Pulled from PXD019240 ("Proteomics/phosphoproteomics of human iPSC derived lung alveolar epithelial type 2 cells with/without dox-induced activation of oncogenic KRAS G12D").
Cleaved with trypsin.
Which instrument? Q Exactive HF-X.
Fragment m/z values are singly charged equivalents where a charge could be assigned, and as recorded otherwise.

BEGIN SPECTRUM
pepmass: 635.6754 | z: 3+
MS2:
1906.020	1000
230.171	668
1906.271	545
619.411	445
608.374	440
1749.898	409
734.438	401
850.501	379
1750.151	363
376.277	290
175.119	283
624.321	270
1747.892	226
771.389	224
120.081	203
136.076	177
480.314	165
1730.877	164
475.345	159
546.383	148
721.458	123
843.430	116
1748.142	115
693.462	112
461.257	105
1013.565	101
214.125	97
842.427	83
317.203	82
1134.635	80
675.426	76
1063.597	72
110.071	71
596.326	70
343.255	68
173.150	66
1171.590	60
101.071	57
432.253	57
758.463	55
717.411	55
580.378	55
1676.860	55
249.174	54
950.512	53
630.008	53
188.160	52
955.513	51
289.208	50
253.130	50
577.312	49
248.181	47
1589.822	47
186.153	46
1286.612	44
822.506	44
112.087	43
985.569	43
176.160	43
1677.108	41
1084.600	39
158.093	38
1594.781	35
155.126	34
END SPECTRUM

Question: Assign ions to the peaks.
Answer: 175.119 y1, 619.411 y3, 734.438 y4, 950.512 y6, 1063.597 y7, 1134.635 y8, 317.203 b1, 461.257 b3, 624.321 b4, 771.389 b5, 842.427 b6, 955.513 b7, 1171.590 b9, 1286.612 b10, 158.093 y1-NH3, 717.411 y4-NH3, 289.208 a1, 596.326 a4, 112.087 immonium R-NH3, 120.081 immonium F, 136.076 immonium Y, 230.171 whole tag

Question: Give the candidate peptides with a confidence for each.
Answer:
1. (tmt)-SGSYFALTDDSK(tmt)R, almost certain, 99%

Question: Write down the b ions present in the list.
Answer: b1, b3, b4, b5, b6, b7, b9 and b10.

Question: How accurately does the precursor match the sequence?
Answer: The m/z calculates to 635.6755, so the error is -0.1 ppm.

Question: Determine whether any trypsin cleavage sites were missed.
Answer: 1: after K12.

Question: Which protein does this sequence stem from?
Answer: tRNA (guanine-N(7)-)-methyltransferase non-catalytic subunit WDR4 (WDR4, P57081), residues 72 to 84.